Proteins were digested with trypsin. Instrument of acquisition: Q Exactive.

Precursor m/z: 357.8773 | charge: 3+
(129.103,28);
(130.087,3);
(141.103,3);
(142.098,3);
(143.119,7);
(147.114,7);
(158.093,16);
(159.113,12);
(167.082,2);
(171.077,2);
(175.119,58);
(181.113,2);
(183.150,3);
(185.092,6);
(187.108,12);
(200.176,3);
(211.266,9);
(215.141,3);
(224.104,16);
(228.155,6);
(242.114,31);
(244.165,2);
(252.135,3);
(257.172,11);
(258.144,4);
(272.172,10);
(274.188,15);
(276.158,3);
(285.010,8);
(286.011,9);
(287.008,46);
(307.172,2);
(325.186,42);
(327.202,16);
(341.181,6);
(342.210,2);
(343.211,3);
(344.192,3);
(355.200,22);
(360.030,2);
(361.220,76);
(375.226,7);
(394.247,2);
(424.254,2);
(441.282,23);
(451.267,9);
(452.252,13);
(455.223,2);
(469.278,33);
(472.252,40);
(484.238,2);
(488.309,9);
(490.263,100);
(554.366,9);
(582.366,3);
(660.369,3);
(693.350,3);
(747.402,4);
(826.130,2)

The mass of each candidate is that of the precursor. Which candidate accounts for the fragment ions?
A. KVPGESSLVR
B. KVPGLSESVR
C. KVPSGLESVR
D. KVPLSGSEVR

Answer: C
Counting the matched b and y ions gives 3 for A, 7 for B, 9 for C and 5 for D.

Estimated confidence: secure, 99%
Peak annotations: 490.263 = y4, 361.220 = y3, 175.119 = y1, 472.252 = y4-H2O, 469.278 = b5, 242.114 = PSG internal, 441.282 = a5, 355.200 = PSGL internal, 224.104 = PSG-H2O internal, 158.093 = y1-NH3, 274.188 = y2, 452.252 = b5-NH3, 187.108 = SV internal, 159.113 = SV-CO internal, 451.267 = b5-H2O, 554.366 = a6, 185.092 = PS internal, 341.181 = VPSG internal, 258.144 = SGL internal, 747.402 = y7, 660.369 = y6, 200.176 = a2, 582.366 = b6, 343.211 = y3-H2O, 344.192 = y3-NH3, 394.247 = b4-H2O, 484.238 = PSGLE internal, 167.082 = PS-H2O internal, 181.113 = y3^2+